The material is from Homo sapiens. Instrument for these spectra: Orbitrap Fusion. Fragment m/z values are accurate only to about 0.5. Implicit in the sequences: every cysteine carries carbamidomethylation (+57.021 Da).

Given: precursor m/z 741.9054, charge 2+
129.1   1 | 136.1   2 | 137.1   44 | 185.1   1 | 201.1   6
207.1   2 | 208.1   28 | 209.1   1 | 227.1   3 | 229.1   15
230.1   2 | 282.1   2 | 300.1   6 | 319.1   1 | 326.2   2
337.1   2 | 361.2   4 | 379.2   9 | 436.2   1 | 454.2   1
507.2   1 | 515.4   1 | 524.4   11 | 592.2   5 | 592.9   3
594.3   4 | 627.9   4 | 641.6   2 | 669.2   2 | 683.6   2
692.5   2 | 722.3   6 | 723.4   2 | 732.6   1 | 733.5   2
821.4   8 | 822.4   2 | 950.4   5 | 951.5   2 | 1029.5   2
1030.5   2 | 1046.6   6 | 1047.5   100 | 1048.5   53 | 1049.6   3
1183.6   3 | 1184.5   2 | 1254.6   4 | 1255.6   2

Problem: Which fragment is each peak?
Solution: 185.1 (y1) | 201.1 (a2) | 229.1 (b2) | 300.1 (b3) | 361.2 (y3-H2O) | 379.2 (y3) | 436.2 (b4) | 507.2 (y4) | 524.4 (y9²⁺) | 594.3 (y5) | 627.9 (y11²⁺) | 722.3 (y6) | 723.4 (y6+i) | 821.4 (y7) | 822.4 (y7+i) | 950.4 (y8) | 951.5 (y8+i) | 1029.5 (y9-H2O) | 1047.5 (y9) | 1048.5 (y9+i) | 1254.6 (y11) | 1255.6 (y11+i)

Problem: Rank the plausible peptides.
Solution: VEAK[Label:13C(6)15N(2)]PEVQSQPPR[Label:13C(6)15N(4)] (prob. 0.99)

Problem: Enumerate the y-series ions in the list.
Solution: y1, y3, y4, y5, y6, y7, y8, y9 and y11.